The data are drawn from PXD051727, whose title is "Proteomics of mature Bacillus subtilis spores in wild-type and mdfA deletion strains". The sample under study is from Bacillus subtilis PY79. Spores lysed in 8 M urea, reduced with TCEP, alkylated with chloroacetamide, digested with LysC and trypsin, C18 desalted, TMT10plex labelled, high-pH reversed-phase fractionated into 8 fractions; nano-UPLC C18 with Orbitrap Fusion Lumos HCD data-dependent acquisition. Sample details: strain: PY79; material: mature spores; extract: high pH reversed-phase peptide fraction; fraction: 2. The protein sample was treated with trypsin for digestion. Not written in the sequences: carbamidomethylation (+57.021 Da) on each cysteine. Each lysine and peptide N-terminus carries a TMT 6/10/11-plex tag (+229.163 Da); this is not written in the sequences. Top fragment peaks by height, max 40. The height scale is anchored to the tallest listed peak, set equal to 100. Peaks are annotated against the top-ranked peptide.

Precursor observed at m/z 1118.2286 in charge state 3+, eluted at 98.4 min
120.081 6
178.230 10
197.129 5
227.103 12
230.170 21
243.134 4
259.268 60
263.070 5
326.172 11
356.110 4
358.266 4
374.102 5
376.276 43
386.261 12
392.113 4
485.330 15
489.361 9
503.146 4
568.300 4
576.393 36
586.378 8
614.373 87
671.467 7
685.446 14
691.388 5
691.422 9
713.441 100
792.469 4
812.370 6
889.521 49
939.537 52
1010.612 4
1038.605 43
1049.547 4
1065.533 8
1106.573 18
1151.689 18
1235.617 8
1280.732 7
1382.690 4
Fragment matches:
  376.276 y1 +K
  489.361 y2 +I
  576.393 y3 +S
  691.422 y4 +D
  792.469 y5 +T
  889.521 y6 +P
  1049.547 y7 +C
  1106.573 y8 +G
  1235.617 y9 +E
  1382.690 y10 +F
  386.261 b2 +GV
  485.330 b3 +V
  614.373 b4 +E
  713.441 b5 +V
  939.537 b7 +PE
  1038.605 b8 +V
  1151.689 b9 +L
  1280.732 b10 +E
  358.266 a2
  586.378 a4
  685.446 a5
  1010.612 a8
  197.129 int. VP
  227.103 int. PE
  243.134 int. LE
  263.070 int. DM(+15.99)
  326.172 int. EVP
  374.102 int. EDM(+15.99)-H2O
  392.113 int. EDM(+15.99)
  568.300 int. PEVLE
  120.081 imm. F
  230.170 intact tag
Top hit: GVVEVPEVLEEDM(+15.99)IDAFEGCPTDSIK
Match probability: 0.99
Also possible: nothing close
Mods: oxidation on M13; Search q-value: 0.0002; From protein: Ferredoxin (fer, P50727); Location: 43-68; Taxon: Bacillus subtilis; Residues the ladder does not order: G1-V2, P6-E7, E11-A16